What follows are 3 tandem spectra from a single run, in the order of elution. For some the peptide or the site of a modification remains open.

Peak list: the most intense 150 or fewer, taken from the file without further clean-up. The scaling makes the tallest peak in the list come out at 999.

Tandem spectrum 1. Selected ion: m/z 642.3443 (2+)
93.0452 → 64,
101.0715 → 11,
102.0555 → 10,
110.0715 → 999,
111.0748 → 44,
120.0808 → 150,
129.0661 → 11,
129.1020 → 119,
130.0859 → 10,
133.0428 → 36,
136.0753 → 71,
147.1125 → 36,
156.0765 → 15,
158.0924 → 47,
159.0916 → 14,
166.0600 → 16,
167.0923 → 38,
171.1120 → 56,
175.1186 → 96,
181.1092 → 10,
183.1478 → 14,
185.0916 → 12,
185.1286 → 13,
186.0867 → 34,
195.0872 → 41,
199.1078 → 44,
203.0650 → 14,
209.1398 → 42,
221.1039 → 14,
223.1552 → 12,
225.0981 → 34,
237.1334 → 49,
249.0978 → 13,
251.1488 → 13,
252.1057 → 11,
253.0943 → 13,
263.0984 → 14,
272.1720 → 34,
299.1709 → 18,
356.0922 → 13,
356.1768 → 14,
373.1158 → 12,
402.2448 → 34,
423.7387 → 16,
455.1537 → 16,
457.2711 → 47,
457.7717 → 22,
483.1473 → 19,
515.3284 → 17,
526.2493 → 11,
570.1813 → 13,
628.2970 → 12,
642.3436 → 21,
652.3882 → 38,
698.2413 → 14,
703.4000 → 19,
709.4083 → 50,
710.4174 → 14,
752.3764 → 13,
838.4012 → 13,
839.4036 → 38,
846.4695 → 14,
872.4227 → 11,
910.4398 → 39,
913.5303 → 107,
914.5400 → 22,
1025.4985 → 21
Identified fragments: -
Peptide candidates: unassigned
Precursor neutral mass: 1282.674 Da

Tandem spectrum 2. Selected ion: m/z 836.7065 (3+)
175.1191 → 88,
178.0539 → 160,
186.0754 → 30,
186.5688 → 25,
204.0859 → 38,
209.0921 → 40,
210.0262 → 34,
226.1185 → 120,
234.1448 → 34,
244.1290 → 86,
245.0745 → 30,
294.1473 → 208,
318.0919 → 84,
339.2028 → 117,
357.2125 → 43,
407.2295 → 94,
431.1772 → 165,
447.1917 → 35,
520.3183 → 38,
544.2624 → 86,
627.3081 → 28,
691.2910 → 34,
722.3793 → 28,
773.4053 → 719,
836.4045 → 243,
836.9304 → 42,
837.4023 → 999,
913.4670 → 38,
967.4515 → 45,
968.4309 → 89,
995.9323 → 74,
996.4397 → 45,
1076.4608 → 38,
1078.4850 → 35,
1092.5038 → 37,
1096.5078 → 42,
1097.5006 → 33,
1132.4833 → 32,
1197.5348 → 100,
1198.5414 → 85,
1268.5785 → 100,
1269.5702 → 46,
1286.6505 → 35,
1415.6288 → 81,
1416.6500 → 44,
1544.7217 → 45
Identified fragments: -
Peptide candidates: unknown
Precursor neutral mass: 2507.098 Da

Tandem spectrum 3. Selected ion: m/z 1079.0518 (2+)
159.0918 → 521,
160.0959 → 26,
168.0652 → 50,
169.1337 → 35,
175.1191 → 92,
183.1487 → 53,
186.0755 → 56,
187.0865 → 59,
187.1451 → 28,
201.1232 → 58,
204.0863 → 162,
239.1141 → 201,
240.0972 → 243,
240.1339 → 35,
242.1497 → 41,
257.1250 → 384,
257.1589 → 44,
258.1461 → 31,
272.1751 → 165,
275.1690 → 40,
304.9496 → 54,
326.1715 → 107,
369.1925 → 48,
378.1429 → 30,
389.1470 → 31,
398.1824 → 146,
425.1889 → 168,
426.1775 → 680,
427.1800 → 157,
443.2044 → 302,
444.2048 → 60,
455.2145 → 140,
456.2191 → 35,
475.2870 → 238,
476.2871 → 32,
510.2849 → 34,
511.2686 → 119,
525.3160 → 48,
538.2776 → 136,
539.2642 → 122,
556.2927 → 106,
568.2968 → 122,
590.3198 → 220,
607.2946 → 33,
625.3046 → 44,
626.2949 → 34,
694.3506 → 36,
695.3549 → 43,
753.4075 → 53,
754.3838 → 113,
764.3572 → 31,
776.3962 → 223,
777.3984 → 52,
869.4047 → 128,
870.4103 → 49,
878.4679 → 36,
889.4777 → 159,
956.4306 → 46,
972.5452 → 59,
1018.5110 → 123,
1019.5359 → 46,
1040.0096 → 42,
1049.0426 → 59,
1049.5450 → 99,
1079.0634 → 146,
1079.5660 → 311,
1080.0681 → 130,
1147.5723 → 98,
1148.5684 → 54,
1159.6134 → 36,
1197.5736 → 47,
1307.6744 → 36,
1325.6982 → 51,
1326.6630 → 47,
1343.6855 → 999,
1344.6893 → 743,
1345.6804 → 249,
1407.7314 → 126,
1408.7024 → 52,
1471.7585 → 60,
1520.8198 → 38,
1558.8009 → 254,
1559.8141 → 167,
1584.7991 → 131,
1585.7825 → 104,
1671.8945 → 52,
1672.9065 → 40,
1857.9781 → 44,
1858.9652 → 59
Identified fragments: -
Peptide candidates: no peptide assigned
Precursor neutral mass: 2156.089 Da

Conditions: Species sampled: Dreissena polymorpha. Digestion enzyme: trypsin. Instrument | Q Exactive HF.